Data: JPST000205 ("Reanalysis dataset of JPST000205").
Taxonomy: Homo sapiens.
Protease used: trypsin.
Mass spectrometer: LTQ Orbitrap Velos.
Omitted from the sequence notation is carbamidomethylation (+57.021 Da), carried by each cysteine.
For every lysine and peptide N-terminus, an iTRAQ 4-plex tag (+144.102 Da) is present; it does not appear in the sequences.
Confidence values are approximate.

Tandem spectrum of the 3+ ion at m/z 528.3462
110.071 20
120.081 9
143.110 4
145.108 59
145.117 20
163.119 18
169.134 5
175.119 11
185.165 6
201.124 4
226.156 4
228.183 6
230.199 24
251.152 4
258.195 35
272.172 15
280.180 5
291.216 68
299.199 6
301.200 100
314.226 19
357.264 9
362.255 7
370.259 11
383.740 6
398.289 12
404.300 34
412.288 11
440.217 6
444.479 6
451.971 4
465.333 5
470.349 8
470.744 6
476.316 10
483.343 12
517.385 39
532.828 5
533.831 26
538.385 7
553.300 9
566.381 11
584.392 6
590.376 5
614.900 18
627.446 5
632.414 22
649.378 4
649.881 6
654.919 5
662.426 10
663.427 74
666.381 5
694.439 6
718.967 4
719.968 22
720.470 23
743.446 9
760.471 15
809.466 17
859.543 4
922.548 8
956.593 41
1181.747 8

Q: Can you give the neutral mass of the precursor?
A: 1582.017 Da, where the mass equals 3 times (m/z − 1.00728).

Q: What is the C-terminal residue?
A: Lysine, symbol K.

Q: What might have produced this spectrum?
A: LPKPVQDLIK (prob. 99%)

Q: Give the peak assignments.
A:
mz,ion
291.216,y1
404.300,y2
517.385,y3
632.414,y4
760.471,y5
859.543,y6
956.593,y7
614.900,y8++
663.427,y9++
258.195,b1
627.446,b3
314.226,b3++
412.288,b5++
476.316,b6++
533.831,b7++
590.376,b8++
743.446,y5-NH3
654.919,y9-NH3++
230.199,a1
370.259,int. PK
440.217,int. PVQD
553.300,int. PVQDL
566.381,int. PKPV
666.381,int. PVQDLI
694.439,int. PKPVQ
809.466,int. PKPVQD

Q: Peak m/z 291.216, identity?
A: Identity of m/z 291.216: y1 - the last residue (K), charge 1+.

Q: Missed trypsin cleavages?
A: No missed sites.

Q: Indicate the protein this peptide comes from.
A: Poly [ADP-ribose] polymerase 1 (PARP1, P09874), residues 665 to 674.